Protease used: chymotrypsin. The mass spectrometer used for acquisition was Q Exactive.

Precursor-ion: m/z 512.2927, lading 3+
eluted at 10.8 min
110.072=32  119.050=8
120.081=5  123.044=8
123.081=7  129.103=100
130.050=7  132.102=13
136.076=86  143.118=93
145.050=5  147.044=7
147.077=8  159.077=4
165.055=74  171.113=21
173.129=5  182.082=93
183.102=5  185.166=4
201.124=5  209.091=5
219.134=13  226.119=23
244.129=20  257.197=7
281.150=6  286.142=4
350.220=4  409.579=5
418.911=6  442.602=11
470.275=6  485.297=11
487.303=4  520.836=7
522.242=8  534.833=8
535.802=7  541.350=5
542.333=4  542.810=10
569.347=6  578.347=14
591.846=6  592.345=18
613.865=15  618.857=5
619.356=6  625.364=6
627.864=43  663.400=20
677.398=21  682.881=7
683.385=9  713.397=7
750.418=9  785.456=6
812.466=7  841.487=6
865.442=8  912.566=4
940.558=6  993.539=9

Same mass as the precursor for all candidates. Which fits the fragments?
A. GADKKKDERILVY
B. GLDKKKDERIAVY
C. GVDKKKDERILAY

It's B: GLDKKKDERIAVY. How many b and y ions does each candidate match? 4 for A, 15 for B and 2 for C.

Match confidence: 99%
Peak identities: 136.076 (immonium Y) | 143.118 (a2) | 171.113 (b2) | 182.082 (y1) | 244.129 (int(DK)) | 257.197 (int(KK)) | 281.150 (y2) | 286.142 (b3) | 470.275 (int(ERIA)) | 535.802 (b9 2+) | 542.333 (b5) | 592.345 (b10 2+) | 618.857 (b11-H2O 2+) | 619.356 (b11-NH3 2+) | 625.364 (y10 2+) | 627.864 (b11 2+) | 677.398 (b12 2+) | 682.881 (y11 2+) | 683.385 (y11 2+ iso1) | 750.418 (y6) | 785.456 (b7) | 865.442 (y7) | 993.539 (y8)